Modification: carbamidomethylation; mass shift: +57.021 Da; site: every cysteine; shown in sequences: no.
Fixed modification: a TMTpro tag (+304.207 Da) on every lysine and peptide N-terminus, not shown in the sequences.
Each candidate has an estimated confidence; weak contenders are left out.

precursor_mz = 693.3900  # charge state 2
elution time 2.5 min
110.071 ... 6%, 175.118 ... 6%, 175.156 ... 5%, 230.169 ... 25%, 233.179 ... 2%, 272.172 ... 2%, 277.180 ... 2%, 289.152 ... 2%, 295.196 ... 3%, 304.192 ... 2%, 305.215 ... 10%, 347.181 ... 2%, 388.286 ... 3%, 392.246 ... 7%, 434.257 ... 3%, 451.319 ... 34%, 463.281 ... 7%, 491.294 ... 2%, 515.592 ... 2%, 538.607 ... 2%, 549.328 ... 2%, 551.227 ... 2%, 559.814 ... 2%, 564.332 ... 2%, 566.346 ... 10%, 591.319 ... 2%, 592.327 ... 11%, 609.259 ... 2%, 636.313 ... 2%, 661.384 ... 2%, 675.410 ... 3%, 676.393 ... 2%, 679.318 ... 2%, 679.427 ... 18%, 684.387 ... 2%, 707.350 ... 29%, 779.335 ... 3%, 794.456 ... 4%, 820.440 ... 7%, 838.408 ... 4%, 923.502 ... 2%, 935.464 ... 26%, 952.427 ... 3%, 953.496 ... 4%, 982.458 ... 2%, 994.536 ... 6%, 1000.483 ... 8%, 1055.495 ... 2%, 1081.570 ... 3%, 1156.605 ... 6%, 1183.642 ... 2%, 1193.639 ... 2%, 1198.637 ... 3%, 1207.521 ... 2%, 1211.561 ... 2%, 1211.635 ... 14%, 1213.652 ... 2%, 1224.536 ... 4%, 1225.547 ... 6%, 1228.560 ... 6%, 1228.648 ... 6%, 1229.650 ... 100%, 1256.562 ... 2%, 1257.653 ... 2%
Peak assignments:
  451.319 y1
  566.346 y2
  679.427 y3
  794.456 y4
  923.502 y5
  994.536 y6
  392.246 b1
  463.281 b2
  592.327 b3
  707.350 b4
  820.440 b5
  935.464 b6
  549.328 y2-NH3
  564.332 a3
  684.387 prec-H2O++
  305.215 cleaved tag
Leading candidate: SAEDLDK (99%)
Formula: C47[13C]14H102N10[15N]4O21
Precursor mass error: -2.9 ppm
Precursor neutral mass: 1384.765 Da

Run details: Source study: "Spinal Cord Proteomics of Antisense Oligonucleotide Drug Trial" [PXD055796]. The sample analysed here came from Homo sapiens. Digested with trypsin. Acquisition: HCD on Orbitrap Astral.